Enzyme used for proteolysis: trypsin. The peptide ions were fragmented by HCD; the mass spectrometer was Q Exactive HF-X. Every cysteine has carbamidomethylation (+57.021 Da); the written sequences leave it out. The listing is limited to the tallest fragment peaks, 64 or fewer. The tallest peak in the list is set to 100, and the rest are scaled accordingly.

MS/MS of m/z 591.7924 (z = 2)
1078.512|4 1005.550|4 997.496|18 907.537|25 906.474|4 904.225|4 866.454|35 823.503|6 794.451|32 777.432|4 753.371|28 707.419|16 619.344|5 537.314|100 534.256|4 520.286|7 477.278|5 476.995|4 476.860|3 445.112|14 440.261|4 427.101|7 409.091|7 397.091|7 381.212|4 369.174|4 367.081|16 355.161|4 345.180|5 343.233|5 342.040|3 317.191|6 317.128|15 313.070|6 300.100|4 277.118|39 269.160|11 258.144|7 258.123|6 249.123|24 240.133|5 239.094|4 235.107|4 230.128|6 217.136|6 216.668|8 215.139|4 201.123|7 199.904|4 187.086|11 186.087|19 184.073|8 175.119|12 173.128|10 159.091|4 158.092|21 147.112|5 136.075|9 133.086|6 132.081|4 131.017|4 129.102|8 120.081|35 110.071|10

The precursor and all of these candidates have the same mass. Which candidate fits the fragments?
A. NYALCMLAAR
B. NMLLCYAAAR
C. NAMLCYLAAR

Answer C: NAMLCYLAAR.

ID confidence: 99%
Marked peaks: 175.12: y1, 317.19: y3, 753.37: y6, 866.45: y7, 997.50: y8, 186.09: b2, 317.13: b3, 300.10: b3-17, 158.09: a2, 136.08: imm Y